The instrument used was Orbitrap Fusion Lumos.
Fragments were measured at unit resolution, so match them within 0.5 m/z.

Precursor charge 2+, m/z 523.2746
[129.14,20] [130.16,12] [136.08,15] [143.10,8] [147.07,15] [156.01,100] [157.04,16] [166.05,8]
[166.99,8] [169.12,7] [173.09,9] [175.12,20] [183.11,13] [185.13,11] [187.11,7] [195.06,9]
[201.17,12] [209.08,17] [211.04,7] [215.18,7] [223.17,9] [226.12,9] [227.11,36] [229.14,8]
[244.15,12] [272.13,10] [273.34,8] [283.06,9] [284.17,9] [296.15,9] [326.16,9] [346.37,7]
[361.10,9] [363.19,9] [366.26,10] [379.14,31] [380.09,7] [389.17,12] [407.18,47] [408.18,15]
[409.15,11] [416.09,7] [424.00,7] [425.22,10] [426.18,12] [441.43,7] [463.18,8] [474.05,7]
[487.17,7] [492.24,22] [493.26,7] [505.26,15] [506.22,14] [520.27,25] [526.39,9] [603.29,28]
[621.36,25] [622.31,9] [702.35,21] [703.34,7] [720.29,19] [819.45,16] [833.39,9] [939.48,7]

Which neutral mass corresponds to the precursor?
Taking the proton mass 1.00728 off the m/z and then multiplying by 2 gives 1044.535 Da.

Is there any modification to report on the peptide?
Yes, modified as follows: ammonia loss on the N-terminus.

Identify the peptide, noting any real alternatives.
1) [Ammonia-loss]-QGTHITVVAH (prob. 0.99)

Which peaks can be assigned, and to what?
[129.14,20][n/a] [130.16,12][n/a] [136.08,15][n/a] [143.10,8][n/a] [147.07,15][n/a] [156.01,100][y1] [157.04,16][n/a] [166.05,8][n/a]
[166.99,8][n/a] [169.12,7][b2] [173.09,9][n/a] [175.12,20][n/a] [183.11,13][n/a] [185.13,11][n/a] [187.11,7][n/a] [195.06,9][n/a]
[201.17,12][n/a] [209.08,17][y2-H2O] [211.04,7][n/a] [215.18,7][n/a] [223.17,9][n/a] [226.12,9][n/a] [227.11,36][y2] [229.14,8][n/a]
[244.15,12][n/a] [272.13,10][n/a] [273.34,8][n/a] [283.06,9][n/a] [284.17,9][n/a] [296.15,9][n/a] [326.16,9][y3] [346.37,7][n/a]
[361.10,9][n/a] [363.19,9][n/a] [366.26,10][n/a] [379.14,31][a4] [380.09,7][n/a] [389.17,12][b4-H2O] [407.18,47][b4] [408.18,15][b4+i]
[409.15,11][n/a] [416.09,7][n/a] [424.00,7][n/a] [425.22,10][y4] [426.18,12][n/a] [441.43,7][n/a] [463.18,8][n/a] [474.05,7][n/a]
[487.17,7][n/a] [492.24,22][a5] [493.26,7][n/a] [505.26,15][n/a] [506.22,14][n/a] [520.27,25][b5] [526.39,9][y5] [603.29,28][b6-H2O]
[621.36,25][b6 or y6-H2O] [622.31,9][n/a] [702.35,21][b7-H2O] [703.34,7][n/a] [720.29,19][b7] [819.45,16][b8] [833.39,9][n/a] [939.48,7][n/a]

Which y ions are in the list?
y1, y2, y3, y4 and y5.

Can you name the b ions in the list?
b2, b4, b5, b7 and b8.